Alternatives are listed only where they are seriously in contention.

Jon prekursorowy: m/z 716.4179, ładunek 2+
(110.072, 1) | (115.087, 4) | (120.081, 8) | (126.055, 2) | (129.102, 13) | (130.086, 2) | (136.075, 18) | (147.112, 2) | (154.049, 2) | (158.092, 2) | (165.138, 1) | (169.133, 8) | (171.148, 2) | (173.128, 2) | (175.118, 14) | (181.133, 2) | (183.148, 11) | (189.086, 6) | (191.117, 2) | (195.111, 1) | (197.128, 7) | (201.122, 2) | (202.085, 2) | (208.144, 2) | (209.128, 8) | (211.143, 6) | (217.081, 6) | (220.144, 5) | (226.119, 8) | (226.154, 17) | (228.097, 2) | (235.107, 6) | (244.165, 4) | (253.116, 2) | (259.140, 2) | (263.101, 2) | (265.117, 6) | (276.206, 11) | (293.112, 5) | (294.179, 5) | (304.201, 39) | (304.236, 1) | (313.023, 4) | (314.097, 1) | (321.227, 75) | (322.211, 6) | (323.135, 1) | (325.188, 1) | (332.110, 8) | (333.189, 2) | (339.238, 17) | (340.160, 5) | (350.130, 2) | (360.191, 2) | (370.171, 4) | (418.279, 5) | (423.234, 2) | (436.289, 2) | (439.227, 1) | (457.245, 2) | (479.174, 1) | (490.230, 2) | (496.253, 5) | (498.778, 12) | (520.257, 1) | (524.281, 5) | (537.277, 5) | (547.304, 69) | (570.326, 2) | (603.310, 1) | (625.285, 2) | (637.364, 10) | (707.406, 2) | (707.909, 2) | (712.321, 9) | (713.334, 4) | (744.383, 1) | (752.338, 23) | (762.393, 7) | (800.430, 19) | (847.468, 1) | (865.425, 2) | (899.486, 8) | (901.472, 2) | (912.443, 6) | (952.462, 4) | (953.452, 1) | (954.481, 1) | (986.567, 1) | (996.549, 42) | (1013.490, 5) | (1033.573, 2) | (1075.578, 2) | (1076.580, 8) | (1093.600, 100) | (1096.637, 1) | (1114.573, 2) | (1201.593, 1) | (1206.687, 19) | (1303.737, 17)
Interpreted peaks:
| m/z | ion |
|---|---|
| 175.118 | y1 +R |
| 423.234 | y3 +FT |
| 524.281 | y4 +T |
| 637.364 | y5 +L |
| 800.430 | y6 +Y |
| 996.549 | y8 +PV |
| 498.778 | y8^2 |
| 1093.600 | y9 +P |
| 547.304 | y9^2 |
| 1206.687 | y10 +L |
| 1303.737 | y11 +P |
| 226.154 | b2 +KP |
| 339.238 | b3 +L |
| 436.289 | b4 +P |
| 158.092 | y1-NH3 |
| 259.140 | y2-NH3 |
| 1076.580 | y9-NH3 |
| 208.144 | b2-H2O |
| 209.128 | b2-NH3 |
| 321.227 | b3-H2O |
| 322.211 | b3-NH3 |
| 418.279 | b4-H2O |
| 570.326 | b10-NH3^2 |
| 707.909 | precursor-NH3^2 |
| 169.133 | internal PV-CO |
| 183.148 | internal PL-CO |
| 195.111 | internal PP |
| 197.128 | internal PV |
| 211.143 | internal PL |
| 294.179 | internal PPV |
| 360.191 | internal PVY |
| 457.245 | internal PPVY |
| 120.081 | F immonium |
| 136.075 | Y immonium |
Rank 1: KPLPPVYLTFTR
Est. probability: 99%
Other possibilities: none
PTMs: none
Chemical formula: C70H110N16O16
Mass error: -5.1 ppm
Protein match: Interleukin-13 receptor subunit alpha-2 (IL13RA2, Q14627)
Protein positions: 237-248
Taxon: Homo sapiens
Residues the ladder does not order: P5-V6, F10-T11

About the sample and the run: Derived from Homo sapiens. For these spectra the fragmentation method was HCD.